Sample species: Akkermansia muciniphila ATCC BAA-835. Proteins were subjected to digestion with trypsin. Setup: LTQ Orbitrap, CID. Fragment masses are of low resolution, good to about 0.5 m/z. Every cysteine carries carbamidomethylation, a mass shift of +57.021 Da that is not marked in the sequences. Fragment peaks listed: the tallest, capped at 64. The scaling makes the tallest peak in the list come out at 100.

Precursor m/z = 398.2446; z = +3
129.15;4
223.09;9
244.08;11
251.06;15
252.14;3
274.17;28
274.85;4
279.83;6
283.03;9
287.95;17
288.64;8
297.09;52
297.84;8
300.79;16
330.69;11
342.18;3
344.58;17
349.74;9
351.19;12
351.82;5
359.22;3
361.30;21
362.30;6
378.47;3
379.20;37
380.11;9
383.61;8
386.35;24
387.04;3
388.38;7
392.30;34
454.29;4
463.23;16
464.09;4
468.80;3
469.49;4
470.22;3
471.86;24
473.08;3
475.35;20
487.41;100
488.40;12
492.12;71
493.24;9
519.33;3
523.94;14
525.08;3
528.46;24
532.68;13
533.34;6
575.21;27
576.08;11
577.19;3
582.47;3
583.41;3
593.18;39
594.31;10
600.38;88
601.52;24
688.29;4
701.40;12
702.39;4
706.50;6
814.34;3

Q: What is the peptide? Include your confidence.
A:
1. HIQLTLSRPK - very strong

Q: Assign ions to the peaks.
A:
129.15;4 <y1-18>
223.09;9 <a2>
244.08;11 <y2>
251.06;15 <b2>
252.14;3 <?>
274.17;28 <?>
274.85;4 <?>
279.83;6 <?>
283.03;9 <?>
287.95;17 <?>
288.64;8 <?>
297.09;52 <b5^2+>
297.84;8 <?>
300.79;16 <y5^2+>
330.69;11 <?>
342.18;3 <?>
344.58;17 <?>
349.74;9 <b9^3+>
351.19;12 <y6^2+ or a3>
351.82;5 <?>
359.22;3 <?>
361.30;21 <?>
362.30;6 <?>
378.47;3 <?>
379.20;37 <b3>
380.11;9 <b3 M+1>
383.61;8 <?>
386.35;24 <?>
387.04;3 <?>
388.38;7 <?>
392.30;34 <parent-18^3+>
454.29;4 <?>
463.23;16 <?>
464.09;4 <?>
468.80;3 <?>
469.49;4 <?>
470.22;3 <y4-17>
471.86;24 <y8^2+>
473.08;3 <?>
475.35;20 <b8^2+ or b4-17>
487.41;100 <y4>
488.40;12 <y4 M+1>
492.12;71 <b4>
493.24;9 <b4 M+1>
519.33;3 <?>
523.94;14 <b9^2+>
525.08;3 <?>
528.46;24 <y9^2+>
532.68;13 <?>
533.34;6 <?>
575.21;27 <?>
576.08;11 <?>
577.19;3 <?>
582.47;3 <?>
583.41;3 <?>
593.18;39 <b5>
594.31;10 <b5 M+1>
600.38;88 <y5>
601.52;24 <y5 M+1>
688.29;4 <?>
701.40;12 <y6>
702.39;4 <y6 M+1>
706.50;6 <b6>
814.34;3 <y7>

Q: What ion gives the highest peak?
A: m/z 487.41 is due to y4, that is, the last 4 residues (SRPK), charge 1+.